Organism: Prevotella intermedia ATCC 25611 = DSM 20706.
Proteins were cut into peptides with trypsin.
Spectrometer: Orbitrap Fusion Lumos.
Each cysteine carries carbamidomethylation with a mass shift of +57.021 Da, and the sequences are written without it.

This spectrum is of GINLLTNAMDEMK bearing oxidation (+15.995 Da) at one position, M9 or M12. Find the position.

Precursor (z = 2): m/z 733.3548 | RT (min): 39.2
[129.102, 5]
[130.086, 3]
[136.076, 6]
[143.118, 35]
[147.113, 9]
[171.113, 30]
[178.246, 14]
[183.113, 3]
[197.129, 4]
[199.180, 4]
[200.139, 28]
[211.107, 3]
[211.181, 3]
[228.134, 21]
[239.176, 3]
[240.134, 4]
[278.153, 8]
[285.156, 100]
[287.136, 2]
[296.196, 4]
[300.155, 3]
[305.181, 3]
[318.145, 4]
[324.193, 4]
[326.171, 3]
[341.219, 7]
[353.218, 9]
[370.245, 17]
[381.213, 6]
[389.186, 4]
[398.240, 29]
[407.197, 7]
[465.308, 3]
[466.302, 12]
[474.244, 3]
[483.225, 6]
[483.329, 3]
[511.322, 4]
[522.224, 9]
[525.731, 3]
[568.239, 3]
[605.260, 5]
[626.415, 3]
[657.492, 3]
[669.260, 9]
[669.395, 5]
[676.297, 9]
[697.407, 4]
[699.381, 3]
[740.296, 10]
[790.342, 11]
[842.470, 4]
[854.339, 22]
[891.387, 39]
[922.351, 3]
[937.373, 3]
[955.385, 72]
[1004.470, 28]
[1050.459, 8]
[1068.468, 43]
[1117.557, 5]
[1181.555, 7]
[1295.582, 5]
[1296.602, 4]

The ions y2 at 278.153, y3 at 407.197 and y4 at 522.224 fit M9 and not M12. The site is M9, that is, GINLLTNAM[+15.9949]DEMK.

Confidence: 99%
Fragment annotation: b3 285.16 | y8 955.39 | y9 1068.47 | y8-CH4SO 891.39 | a2 143.12 | b2 171.11 | b4 398.24 | y9-CH4SO 1004.47 | internal IN-CO 200.14 | y7 854.34 | internal IN 228.13 | a4 370.25 | y7-CH4SO 790.34 | y6 740.30 | y4 522.22 | y1 147.11 | y6-CH4SO 676.30 | y5 669.26 | y9-H2O 1050.46 | y2 278.15 | internal INL 341.22 | y10 1181.56 | y3 407.20 | b4-NH3 381.21 | y10-CH4SO 1117.56 | y1-H2O 129.10 | y5-CH4SO 605.26 | b5 511.32 | y3-H2O 389.19 | y1-NH3 130.09 | y8-H2O 937.37 | a5 483.33 | y9-H2O^2+ 525.73 | internal TNA 287.14